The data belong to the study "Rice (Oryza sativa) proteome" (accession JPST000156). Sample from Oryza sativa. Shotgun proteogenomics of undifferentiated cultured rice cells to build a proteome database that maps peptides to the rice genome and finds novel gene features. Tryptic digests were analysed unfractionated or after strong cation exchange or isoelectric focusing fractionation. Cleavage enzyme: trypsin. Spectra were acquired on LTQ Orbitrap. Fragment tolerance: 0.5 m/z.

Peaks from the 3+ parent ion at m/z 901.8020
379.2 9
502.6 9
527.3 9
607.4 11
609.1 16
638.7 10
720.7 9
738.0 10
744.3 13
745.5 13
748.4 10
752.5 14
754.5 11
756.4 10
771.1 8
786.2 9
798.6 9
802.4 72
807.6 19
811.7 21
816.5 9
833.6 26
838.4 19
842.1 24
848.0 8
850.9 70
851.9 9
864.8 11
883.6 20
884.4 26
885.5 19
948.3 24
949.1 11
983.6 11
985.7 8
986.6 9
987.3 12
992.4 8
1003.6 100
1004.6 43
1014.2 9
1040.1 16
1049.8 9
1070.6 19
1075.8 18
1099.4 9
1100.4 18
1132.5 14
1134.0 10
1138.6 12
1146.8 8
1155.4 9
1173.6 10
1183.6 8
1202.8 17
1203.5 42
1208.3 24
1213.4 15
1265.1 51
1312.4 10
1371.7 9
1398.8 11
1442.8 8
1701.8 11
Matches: {"TVDKPEDATIIEMQEPVSLTFALR": "99%"}
Chemical formula: C119H195N29O40S
Calculated monoisotopic mass: 2702.3837 Da
Error: +0.2 ppm
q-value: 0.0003
From protein: Proliferating cell nuclear antigen (Os02g0805200, P17070)
Precursor neutral mass: 2702.384 Da
Ions assigned: 1003.6 y9; 850.9 b15 2+; 1265.1 b23 2+; 1004.6 y9 13C; 842.1 b15-H2O 2+; 1070.6 b10; 807.6 y7; 838.4 b8-H2O; 1040.1 b19-H2O 2+; 1132.5 y10; 949.1 b17 2+; 607.4 y5; 983.6 b18-H2O 2+; 1173.6 b21 2+; 502.6 y9 2+; 720.7 y6; 986.6 y9-NH3; 1183.6 b11